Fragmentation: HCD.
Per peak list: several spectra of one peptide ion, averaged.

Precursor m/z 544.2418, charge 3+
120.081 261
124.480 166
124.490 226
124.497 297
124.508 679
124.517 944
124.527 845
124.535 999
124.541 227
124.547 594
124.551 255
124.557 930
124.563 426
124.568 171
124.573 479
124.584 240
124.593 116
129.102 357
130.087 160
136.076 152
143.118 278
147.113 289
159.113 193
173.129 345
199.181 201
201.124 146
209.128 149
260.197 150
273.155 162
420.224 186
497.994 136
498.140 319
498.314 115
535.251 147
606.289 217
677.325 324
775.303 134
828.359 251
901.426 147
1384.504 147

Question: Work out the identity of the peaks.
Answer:
mz,ion
147.113,y1 +K
775.303,y7
201.124,b2 +SL
129.102,y1-H2O
130.087,y1-NH3
273.155,y3-H3PO4
420.224,y4-H3PO4
535.251,y5-H3PO4
606.289,y6-H3PO4
677.325,y7-H3PO4
173.129,a2
120.081,immonium F

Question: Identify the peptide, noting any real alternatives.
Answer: {"SLNQANDIAADFGS[Phospho]K": "99%"}

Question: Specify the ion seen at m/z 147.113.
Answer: At m/z 147.113: y1, corresponding to the last residue (K), charge 1+.

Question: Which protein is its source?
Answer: Biopolymer transport protein ExbB (exbB, P0ABU7), residues 67 to 81.

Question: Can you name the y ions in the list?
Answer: y1 and y7.